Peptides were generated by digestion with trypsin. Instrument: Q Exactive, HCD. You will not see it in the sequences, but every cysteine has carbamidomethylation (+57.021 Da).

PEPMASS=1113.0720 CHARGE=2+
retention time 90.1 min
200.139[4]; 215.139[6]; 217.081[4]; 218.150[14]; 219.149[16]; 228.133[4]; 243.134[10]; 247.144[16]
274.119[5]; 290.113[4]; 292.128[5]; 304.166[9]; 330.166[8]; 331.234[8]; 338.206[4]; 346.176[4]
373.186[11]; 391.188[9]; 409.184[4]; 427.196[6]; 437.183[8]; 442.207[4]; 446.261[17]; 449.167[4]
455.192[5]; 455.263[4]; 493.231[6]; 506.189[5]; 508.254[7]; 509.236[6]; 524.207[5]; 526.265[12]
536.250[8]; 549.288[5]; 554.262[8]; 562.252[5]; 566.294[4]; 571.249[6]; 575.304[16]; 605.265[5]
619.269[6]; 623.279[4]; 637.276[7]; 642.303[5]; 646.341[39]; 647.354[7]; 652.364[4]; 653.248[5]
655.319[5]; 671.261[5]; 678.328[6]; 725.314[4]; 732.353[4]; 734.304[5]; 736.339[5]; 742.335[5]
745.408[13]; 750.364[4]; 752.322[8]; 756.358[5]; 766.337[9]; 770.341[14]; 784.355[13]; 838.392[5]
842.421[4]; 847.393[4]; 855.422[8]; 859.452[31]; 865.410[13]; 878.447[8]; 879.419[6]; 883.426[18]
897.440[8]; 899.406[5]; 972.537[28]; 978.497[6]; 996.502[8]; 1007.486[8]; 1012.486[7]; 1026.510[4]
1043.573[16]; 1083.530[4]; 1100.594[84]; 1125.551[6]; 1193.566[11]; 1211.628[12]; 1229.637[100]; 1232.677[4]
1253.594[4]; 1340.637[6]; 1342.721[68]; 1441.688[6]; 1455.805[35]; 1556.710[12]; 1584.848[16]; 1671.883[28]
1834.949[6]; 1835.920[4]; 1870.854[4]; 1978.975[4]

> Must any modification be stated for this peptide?
No modifications to list.

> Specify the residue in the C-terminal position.
K (lysine).

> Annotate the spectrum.
218.150 (y2+ +AK), 331.234 (y3+ +I), 446.261 (y4+ +D), 575.304 (y5+ +E), 646.341 (y6+ +A), 745.408 (y7+ +V), 859.452 (y8+ +N), 972.537 (y9+ +L), 1043.573 (y10+ +A), 1100.594 (y11+ +G), 1229.637 (y12+ +E), 1342.721 (y13+ +I), 1455.805 (y14+ +L), 1584.848 (y15+ +E), 1671.883 (y16+ +S), 1834.949 (y17+ +Y), 247.144 (b2+ +VF), 304.166 (b3+ +G), 554.262 (b5+ +SY), 770.341 (b7+ +SE), 883.426 (b8+ +L), 996.502 (b9+ +I), 1125.551 (b10+ +E), 1253.594 (b12+ +GA), 200.139 (y2-H2O+), 842.421 (y8-NH3+), 1211.628 (y12-H2O+), 373.186 (b4-H2O+), 536.250 (b5-H2O+), 623.279 (b6-H2O+), 752.322 (b7-H2O+), 865.410 (b8-H2O+), 978.497 (b9-H2O+), 219.149 (a2+), 526.265 (a5+), 855.422 (a8+), 215.139 (int EL-CO), 217.081 (int SE), 228.133 (int LN), 243.134 (int EL), 274.119 (int FGS-H2O), 292.128 (int FGS), 330.166 (int SEL), 455.192 (int FGSY), 493.231 (int YSEL)

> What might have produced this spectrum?
* VFGSYSELIEGALNVAEDIAK - 99%

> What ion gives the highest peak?
At m/z 1229.637: y12+, corresponding to the last 12 residues (EGALNVAEDIAK), charge 1+.

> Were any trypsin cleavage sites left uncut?
None were missed.

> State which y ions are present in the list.
y2, y3, y4, y5, y6, y7, y8, y9, y10, y11, y12, y13, y14, y15, y16 and y17.